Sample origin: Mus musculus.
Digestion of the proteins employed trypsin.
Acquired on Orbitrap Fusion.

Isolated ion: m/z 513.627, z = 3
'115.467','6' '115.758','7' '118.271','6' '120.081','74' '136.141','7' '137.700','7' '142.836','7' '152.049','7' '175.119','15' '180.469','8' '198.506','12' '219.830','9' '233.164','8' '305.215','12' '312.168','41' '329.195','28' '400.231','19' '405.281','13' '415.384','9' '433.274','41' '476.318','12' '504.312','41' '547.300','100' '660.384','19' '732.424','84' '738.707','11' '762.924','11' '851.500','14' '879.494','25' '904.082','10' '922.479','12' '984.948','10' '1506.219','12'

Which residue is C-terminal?
Arginine, i.e. R.

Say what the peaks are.
  175.119 y1
  329.195 y3
  400.231 y4
  547.300 y5
  660.384 y6
  922.479 y8
  433.274 b1
  504.312 b2
  732.424 b4
  879.494 b5
  312.168 y3-NH3
  405.281 a1
  476.318 a2
  851.500 a5
  120.081 F immonium
  305.215 cleaved tag

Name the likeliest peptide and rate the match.
(+304.21)-QALDFIFAPGR (99%)